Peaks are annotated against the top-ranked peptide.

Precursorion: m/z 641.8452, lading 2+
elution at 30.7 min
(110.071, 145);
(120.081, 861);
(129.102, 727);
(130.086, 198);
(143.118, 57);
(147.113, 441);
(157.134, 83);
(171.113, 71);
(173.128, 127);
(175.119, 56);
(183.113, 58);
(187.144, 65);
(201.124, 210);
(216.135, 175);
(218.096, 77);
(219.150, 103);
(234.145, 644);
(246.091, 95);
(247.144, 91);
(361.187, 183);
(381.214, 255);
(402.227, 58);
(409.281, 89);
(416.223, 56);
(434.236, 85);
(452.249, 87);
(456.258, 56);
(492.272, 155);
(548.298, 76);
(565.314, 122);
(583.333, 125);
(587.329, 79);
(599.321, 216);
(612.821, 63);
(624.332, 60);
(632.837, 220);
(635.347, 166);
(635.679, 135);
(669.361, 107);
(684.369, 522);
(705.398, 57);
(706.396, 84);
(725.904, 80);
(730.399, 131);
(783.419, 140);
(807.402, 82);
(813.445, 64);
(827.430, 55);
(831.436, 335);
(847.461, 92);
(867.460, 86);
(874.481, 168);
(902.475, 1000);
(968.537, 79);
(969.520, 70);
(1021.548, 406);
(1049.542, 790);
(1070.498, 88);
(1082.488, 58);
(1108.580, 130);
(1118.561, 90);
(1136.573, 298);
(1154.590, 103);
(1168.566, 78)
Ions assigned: {"147.11": "y1", "234.15": "y2", "381.21": "y3", "452.25": "y4", "599.32": "y5", "827.43": "y7", "492.27": "y8(2+)", "456.26": "b4", "684.37": "b6", "831.44": "b7", "416.22": "b7(2+)", "902.48": "b8", "1049.54": "b9", "1136.57": "b10", "129.10": "y1-18", "130.09": "y1-17", "216.14": "y2-18", "434.24": "y4-18", "1118.56": "b10-18", "157.13": "a2", "874.48": "a8", "1021.55": "a9", "1108.58": "a10", "632.84": "p-18(2+)", "120.08": "imm F"}
Proposed peptide: ALDRLDFAFSK
Confidence in the match: 0.99
Elemental formula: C59H91N15O17
Calculated mass: 1281.6717 Da
Explained intensity: 68%
Bonds covered: 7 of 10
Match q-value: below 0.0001
Protein match: TonB-dependent receptor (Celly_2708, F0RAG2)
Residues: 747-757
Order taken from the database: A1-D3, L5-D6

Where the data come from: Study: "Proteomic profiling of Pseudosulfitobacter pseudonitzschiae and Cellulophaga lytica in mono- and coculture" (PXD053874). The study's record names Cellulophaga lytica and Pseudosulfitobacter pseudonitzschiae. Protease for the digest: trypsin. Instrument: Orbitrap Exploris 480; fragmentation: HCD.